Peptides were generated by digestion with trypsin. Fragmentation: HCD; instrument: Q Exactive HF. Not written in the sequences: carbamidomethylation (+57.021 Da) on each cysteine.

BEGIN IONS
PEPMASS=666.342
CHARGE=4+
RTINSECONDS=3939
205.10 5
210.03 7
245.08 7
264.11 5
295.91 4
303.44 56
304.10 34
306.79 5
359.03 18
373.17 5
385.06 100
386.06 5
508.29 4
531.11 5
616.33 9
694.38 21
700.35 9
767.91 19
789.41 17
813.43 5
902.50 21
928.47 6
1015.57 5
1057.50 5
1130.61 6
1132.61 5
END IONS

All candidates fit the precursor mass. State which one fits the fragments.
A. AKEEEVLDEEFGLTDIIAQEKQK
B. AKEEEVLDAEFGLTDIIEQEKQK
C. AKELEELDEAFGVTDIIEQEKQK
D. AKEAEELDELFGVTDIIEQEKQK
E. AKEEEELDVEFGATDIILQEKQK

The answer is C.

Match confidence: very high
Annotated peaks: 789.41 y6, 902.50 y7, 1015.57 y8, 508.29 y8^2+, 1130.61 y9, 616.33 y10^2+, 694.38 y12^2+, 767.91 y13^2+, 700.35 b6, 813.43 b7, 928.47 b8, 1057.50 b9, 373.17 internal GVTD